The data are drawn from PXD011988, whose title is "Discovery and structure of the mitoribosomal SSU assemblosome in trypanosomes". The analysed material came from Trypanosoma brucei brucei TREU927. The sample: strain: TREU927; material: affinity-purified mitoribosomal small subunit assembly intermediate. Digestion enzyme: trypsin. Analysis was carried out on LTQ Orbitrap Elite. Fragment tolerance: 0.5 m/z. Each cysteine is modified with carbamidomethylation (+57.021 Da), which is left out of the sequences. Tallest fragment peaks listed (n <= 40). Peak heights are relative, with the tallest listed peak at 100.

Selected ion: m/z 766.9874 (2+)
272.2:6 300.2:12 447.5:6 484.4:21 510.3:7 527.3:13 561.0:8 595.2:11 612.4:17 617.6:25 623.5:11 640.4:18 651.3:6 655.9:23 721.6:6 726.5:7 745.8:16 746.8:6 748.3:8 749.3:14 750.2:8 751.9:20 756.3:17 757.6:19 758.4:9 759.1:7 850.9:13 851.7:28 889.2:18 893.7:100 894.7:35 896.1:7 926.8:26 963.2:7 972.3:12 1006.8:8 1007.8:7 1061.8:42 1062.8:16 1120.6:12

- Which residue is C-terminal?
  R, arginine.

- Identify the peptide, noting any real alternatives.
  WLLNLPALKPLVR [firm]

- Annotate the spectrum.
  {"272.2": "a2", "300.2": "b2", "447.5": "y8^2", "484.4": "y4", "510.3": "b4-NH3", "527.3": "b4", "561.0": "y10^2", "612.4": "y5", "617.6": "y11^2", "623.5": "b5-NH3", "640.4": "b5", "893.7": "y8", "894.7": "y8 M+1", "1006.8": "y9", "1120.6": "y10"}